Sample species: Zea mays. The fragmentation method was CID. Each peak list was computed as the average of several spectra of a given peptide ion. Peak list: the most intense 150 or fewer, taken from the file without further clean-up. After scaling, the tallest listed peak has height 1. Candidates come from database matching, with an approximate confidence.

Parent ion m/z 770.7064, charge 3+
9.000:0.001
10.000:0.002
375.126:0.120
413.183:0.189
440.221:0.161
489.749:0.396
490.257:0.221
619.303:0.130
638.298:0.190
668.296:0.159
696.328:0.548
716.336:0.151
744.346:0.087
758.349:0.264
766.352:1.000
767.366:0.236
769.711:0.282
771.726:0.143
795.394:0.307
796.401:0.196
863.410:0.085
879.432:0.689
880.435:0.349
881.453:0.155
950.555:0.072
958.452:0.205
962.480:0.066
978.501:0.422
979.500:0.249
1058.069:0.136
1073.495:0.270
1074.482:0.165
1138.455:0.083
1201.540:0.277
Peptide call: GHAFPQQLVMQDYVVDGFMK (0.99)
PTMs: none | Theoretical neutral mass: 2309.0973 Da | Cleavages seen: 10 of 19 | Residues whose order the peaks leave open: G1-F4, P5-Q6, V15-K20
Ion assignments: 696.328 y6 | 795.394 y7 | 958.452 y8 | 1073.495 y9 | 1201.540 y10 | 716.336 y12++ | 413.183 b4 | 638.298 b6 | 766.352 b7 | 879.432 b8 | 440.221 b8++ | 978.501 b9 | 489.749 b9++ | 619.303 b11++ | 758.349 b13++ | 668.296 b12-NH3++ | 375.126 int MQD | 490.257 b9++ 13C | 767.366 b7 13C | 796.401 y7 13C | 880.435 b8 13C | 881.453 b8 13C2 | 979.500 b9 13C | 1074.482 y9 13C